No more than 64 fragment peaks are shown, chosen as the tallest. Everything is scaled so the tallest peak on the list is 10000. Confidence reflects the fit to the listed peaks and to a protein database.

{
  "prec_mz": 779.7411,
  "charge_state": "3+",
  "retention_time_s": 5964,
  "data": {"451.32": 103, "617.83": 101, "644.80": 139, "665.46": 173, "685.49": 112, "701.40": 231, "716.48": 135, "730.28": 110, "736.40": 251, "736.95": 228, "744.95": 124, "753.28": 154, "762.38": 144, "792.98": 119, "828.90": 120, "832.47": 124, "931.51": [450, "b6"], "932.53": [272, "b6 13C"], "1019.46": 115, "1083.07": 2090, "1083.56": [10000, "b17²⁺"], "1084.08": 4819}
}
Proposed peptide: (tmtpro)-LGELDVPC(cam)VLALAEHDQPG [high]
Molecular formula: C96[13C]7H166N24[15N]2O33S; Bonds covered: 2 of 18; Protein: Alpha/beta hydrolase fold (KY5_7104, A0A291QKM5); Location: 199-217; Protein's organism: Streptomyces formicae; Observed mass: 2336.201 Da

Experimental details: organism=Streptomyces formicae. Sample details: material: whole-cell biomass; medium: SFM agar; time: 5 days growth. Enzyme used for proteolysis: trypsin. MS2 spectra: CID, acquired on Orbitrap Eclipse. Fragment masses are of low resolution, good to about 0.5 m/z.